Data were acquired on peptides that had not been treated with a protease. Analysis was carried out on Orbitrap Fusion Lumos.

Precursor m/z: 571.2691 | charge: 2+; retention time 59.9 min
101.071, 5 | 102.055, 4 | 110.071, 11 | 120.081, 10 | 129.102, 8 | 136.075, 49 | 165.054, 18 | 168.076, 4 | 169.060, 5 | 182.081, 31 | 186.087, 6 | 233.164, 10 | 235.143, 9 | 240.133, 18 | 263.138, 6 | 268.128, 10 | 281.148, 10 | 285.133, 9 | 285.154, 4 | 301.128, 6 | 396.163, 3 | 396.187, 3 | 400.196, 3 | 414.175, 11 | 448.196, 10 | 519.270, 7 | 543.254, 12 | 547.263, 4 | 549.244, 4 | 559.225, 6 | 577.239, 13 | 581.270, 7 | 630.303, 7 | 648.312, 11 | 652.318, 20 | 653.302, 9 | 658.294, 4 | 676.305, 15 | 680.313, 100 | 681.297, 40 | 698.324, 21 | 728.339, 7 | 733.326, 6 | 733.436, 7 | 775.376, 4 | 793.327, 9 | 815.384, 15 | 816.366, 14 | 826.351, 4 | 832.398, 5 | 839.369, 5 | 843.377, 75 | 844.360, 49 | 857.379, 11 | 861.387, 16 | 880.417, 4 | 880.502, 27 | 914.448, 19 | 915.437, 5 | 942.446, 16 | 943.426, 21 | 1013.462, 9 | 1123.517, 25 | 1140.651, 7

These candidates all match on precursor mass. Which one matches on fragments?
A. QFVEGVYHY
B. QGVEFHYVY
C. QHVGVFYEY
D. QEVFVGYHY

Answer: B (QGVEFHYVY). Series b and y, matched ions: 3 for A, 10 for B, 2 for C and 2 for D.

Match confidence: confident
Peak identities:
a1 101.07
E immonium 102.06
H immonium 110.07
F immonium 120.08
Y immonium 136.08
b2-H2O 168.08
b2-NH3 169.06
y1 182.08
b2 186.09
y2-H2O 263.14
b3-NH3 268.13
y2 281.15
internal FH 285.13
b3 285.15
internal HY 301.13
internal EFH-H2O 396.16
b4-H2O 396.19
internal HYV 400.20
internal EFH 414.18
internal FHY 448.20
b5-H2O 543.25
internal FHYV 547.26
internal EFHY 577.24
y4 581.27
b6-H2O 680.31
b6-NH3 681.30
b6 698.32
y5 728.34
y6-H2O 839.37
b7-H2O 843.38
b7-NH3 844.36
y6 857.38
b7 861.39
b8-H2O 942.45
b8-NH3 943.43
y8 1013.46